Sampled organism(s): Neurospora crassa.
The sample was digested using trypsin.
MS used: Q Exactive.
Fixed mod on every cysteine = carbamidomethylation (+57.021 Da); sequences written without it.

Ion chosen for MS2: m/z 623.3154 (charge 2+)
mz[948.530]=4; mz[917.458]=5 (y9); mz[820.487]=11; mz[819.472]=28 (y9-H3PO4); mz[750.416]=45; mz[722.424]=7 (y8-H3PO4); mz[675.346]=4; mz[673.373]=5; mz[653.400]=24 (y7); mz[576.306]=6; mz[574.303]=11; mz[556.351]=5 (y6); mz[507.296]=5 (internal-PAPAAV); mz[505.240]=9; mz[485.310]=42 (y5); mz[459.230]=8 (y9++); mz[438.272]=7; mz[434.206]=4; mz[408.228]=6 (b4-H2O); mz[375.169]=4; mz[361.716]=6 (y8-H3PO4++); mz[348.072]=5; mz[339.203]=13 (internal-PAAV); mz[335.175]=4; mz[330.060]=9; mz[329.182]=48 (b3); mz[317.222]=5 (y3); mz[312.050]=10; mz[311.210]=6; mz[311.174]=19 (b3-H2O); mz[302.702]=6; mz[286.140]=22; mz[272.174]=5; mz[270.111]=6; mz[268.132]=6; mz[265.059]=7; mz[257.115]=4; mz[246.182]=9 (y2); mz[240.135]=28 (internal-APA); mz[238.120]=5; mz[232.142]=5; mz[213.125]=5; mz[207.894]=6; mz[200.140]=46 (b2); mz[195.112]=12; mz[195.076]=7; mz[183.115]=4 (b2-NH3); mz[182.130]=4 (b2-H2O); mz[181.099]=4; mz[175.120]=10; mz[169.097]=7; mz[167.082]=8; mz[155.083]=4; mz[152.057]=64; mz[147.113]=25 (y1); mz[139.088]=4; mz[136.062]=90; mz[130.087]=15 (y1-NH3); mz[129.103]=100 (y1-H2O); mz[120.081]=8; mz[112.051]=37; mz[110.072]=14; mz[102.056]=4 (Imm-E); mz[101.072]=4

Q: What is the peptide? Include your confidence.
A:
- AKEPS[+79.9663]PAPAAVK: very high, 99%

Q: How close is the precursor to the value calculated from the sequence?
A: Theoretical m/z = 623.3156, thus error = -0.3 ppm.

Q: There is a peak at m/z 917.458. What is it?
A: The ion y9 gives the peak at m/z 917.458; it corresponds to the last 9 residues (PSPAPAAVK), charge 1+.

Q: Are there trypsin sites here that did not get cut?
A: After K2; 1 in total.